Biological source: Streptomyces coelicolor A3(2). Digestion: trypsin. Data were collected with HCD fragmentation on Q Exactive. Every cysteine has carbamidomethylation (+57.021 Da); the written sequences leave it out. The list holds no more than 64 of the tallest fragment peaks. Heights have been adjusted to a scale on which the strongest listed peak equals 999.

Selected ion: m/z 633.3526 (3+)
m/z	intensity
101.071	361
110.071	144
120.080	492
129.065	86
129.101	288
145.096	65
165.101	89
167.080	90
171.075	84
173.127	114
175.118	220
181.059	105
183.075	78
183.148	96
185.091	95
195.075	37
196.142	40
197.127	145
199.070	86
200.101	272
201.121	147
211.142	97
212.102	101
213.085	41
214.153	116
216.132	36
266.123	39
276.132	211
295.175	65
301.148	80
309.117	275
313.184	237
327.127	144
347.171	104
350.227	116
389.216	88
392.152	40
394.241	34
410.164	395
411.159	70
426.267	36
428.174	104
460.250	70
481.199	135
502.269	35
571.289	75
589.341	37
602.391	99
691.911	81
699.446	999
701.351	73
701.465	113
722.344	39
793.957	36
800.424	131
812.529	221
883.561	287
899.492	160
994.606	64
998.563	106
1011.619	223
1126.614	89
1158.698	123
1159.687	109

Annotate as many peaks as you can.
175.118  y1 +R
602.391  y5
699.446  y6 +P
350.227  y6^2
812.529  y7 +L
883.561  y8 +A
1011.619  y9 +Q
1158.698  y10 +F
199.070  b2 +(pyro)-QS
327.127  b3 +Q
428.174  b4 +T
994.606  y9-17
691.911  y12-17^2
181.059  b2-18
309.117  b3-18
410.164  b4-18
481.199  b5-18
722.344  b7-18
171.075  a2
167.080  int. PS-18
183.148  int. LP-28
185.091  int. PS
200.101  int. AQ
211.142  int. LP
216.132  int. SK
276.132  int. FQ
301.148  int. QTA
313.184  int. AQL
347.171  int. FQA
389.216  int. QLF
426.267  int. LPSK
460.250  int. AQLF
101.071  Q immonium
120.080  F immonium

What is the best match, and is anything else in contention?
(pyro)-QSQTAQLFQALPSKLVR
Confidence in the match: 0.99

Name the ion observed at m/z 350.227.
The identity of the m/z 350.227 peak is y6^2: the last 6 residues (PSKLVR), charge 2+.

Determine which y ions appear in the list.
y1, y5, y6, y7, y8, y9 and y10.